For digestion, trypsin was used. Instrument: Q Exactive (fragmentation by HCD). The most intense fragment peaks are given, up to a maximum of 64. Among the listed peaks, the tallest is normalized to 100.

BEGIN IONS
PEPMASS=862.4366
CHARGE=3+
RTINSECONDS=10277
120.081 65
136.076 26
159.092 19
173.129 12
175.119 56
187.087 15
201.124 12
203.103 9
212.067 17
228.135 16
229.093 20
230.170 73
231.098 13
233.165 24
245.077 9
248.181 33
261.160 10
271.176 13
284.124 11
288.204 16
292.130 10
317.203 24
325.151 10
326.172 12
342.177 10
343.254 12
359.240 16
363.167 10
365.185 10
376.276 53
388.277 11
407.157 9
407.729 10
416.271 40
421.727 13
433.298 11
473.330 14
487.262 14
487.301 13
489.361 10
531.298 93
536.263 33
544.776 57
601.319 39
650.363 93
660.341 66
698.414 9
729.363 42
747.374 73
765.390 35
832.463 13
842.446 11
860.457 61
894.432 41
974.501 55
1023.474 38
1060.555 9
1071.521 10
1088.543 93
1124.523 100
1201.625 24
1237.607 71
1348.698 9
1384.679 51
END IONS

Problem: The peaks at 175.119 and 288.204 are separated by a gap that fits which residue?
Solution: The distance between the peaks is 113.085, which fits the residue mass of leucine or isoleucine (L/I), 113.084.

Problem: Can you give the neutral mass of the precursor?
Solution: The neutral mass is 2584.288 Da, from (m/z − 1.00728) × 3.

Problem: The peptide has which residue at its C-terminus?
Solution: R, that is, arginine.

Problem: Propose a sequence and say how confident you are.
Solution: [TMT6plex]-SVN[Deamidated]ESLNNLFITEEDYQALR
Assignment confidence: 0.99

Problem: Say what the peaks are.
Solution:
- y9+, 1124.523
- b8+, 1088.543
- y5+, 650.363
- b3+, 531.298
- intact tag, 230.170
- b5+, 747.374
- y10+, 1237.607
- b4+, 660.341
- Imm-F, 120.081
- b6+, 860.457
- y1+, 175.119
- b7+, 974.501
- y11+, 1384.679
- b5-H2O+, 729.363
- y7+, 894.432
- b2+, 416.271
- y8+, 1023.474
- y6+, 765.390
- Imm-Y, 136.076
- LF-CO internal, 233.165
- b1+, 317.203
- b9+, 1201.625
- NN internal, 229.093
- y2+, 288.204
- y3+, 359.240
- LN internal, 228.135
- TE internal, 231.098
- y4+, 487.301
- a6+, 832.463
- y2-NH3+, 271.176
- SL-CO internal, 173.129
- SL internal, 201.124
- a2+, 388.277
- b6-H2O+, 842.446
- YQA internal, 363.167
- LF internal, 261.160
- YQ internal, 292.130
- LNN internal, 342.177
- b8-NH3+, 1071.521
- DYQ internal, 407.157
- b10+, 1348.698
- N[Deamidated]E internal, 245.077
- TE-CO internal, 203.103
- a8+, 1060.555